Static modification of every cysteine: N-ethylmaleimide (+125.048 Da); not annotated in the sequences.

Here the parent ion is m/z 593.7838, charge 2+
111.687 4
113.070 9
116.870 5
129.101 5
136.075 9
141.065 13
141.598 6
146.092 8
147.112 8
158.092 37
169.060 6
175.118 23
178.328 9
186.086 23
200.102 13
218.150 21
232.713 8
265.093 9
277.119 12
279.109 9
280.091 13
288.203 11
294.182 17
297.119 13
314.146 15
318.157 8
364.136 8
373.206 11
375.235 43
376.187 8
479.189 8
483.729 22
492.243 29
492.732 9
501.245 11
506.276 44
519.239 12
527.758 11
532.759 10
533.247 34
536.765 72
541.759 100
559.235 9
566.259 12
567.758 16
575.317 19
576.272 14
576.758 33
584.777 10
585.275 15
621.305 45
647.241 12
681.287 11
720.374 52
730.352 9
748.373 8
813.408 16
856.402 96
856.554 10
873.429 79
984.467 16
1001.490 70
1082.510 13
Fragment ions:
158.09 a2
169.06 b2-NH3
175.12 y1
186.09 b2
200.10 int(AQ)
288.20 y2
297.12 b3-NH3
314.15 b3
375.24 y3
492.24 y8-H2O²⁺
492.73 y8-NH3²⁺
501.25 y8²⁺
506.28 y4
527.76 y9-H2O²⁺
536.77 y9²⁺
566.26 b5
584.78 precursor-H2O²⁺
585.28 precursor-NH3²⁺
621.31 y5
681.29 b6
720.37 y6
856.40 y7-NH3
873.43 y7
984.47 y8-NH3
1001.49 y8
Possible sequences:
- NAQH(ox)VDMSIR: fairly confident
Mods: oxidation on H4
Chemical formula: C47H79N17O17S
Explained intensity: 58%
Backbone bonds with an ion: 9 of 9
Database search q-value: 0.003
Order not fixed by the main ion series: none

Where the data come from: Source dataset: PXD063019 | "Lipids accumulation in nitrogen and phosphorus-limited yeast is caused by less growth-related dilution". The study's record names Yarrowia lipolytica and Rhodotorula toruloides. Sample conditions: strain: IFO0880; material: cells; method: label-free data-dependent acquisition, Orbitrap Fusion Lumos. The peptides come from proteins digested with trypsin. The method of fragmentation was HCD.